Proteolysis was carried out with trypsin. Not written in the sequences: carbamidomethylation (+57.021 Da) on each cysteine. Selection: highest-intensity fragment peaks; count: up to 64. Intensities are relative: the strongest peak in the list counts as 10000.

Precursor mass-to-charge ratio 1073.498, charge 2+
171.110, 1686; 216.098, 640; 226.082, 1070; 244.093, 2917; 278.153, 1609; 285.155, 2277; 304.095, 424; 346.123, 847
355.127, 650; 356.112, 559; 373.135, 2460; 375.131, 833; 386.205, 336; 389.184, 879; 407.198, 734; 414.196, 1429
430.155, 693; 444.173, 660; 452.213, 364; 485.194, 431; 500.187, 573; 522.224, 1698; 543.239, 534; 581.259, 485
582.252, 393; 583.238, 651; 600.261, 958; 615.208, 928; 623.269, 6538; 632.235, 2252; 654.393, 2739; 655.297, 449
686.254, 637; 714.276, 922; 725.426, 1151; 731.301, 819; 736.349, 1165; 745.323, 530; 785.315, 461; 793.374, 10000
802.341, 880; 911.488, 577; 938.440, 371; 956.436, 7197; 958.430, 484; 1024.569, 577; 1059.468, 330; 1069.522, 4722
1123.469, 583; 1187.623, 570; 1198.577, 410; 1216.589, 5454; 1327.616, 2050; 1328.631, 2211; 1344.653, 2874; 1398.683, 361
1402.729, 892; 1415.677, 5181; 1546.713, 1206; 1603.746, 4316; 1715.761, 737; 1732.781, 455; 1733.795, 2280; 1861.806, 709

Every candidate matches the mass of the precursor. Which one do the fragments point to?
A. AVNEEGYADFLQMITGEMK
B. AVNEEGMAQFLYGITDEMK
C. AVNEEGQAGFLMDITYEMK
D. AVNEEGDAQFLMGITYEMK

(B)
The b and y ions that match come to 11 for A, 22 for B, 11 for C and 11 for D.

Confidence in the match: secure, 99%
Fragment matches:
171.110  b2
216.098  int. NE-CO
226.082  int. NE-H2O
244.093  int. NE
278.153  y2
285.155  b3
346.123  int. TDE
355.127  int. NEE-H2O
373.135  int. NEE
386.205  a4
389.184  y3-H2O
407.198  y3
414.196  b4
430.155  int. NEEG
522.224  y4
543.239  b5
582.252  b6-H2O
583.238  b6-NH3
600.261  b6
623.269  y5
714.276  b7-NH3
731.301  b7
736.349  y6
785.315  b8-NH3
793.374  y7
802.341  b8
938.440  y8-H2O
956.436  y8
1059.468  b10-H2O
1069.522  y9
1198.577  y10-H2O
1216.589  y10
1327.616  y11-NH3
1328.631  y11-NH3 13C
1344.653  y11
1415.677  y12
1546.713  y13
1603.746  y14
1715.761  y15-NH3
1732.781  y15
1861.806  y16